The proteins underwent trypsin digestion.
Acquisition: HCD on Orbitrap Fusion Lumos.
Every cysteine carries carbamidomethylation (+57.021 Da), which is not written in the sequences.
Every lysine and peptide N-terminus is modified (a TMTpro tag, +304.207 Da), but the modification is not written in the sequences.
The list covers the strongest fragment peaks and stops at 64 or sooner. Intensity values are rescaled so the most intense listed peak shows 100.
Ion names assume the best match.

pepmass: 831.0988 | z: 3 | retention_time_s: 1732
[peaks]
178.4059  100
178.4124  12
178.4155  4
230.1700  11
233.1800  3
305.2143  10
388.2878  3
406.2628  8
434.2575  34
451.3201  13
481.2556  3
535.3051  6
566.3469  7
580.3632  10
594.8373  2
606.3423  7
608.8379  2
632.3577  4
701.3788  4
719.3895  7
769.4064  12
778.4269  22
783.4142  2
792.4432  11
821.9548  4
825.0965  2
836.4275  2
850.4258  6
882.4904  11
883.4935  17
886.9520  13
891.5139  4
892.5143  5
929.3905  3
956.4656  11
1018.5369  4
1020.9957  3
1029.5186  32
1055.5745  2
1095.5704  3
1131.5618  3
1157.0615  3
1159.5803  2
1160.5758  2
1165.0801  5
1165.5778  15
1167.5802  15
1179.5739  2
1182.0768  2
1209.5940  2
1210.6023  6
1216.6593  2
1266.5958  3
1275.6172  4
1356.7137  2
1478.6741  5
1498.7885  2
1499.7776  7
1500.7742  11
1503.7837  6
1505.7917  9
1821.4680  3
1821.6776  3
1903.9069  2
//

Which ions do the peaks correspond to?
451.3201 y1
580.3632 y2
792.4432 y4
1018.5369 y6
1275.6172 y8
886.9520 y12++
1029.5186 y15++
434.2575 b1
632.3577 b3
719.3895 b4
1216.6593 b8
608.8379 b8++
850.4258 b12++
956.4656 b14++
1020.9957 b15++
701.3788 b4-H2O
406.2628 a1
825.0965 precursor-H2O+++
305.2143 intact tag

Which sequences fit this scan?
EPTSPPFRPCPEPDEK
Certainty: almost certain, 99%
Alternative assignments: none
Probably mixed in: TEAYLPDDK, charge 2, m/z 830.46; its peaks: b2 535.3051, y2 566.3469, b3 606.3423, b4 769.4064, y4 778.4269, b5 882.4904, y5 891.5139, b8 1209.5940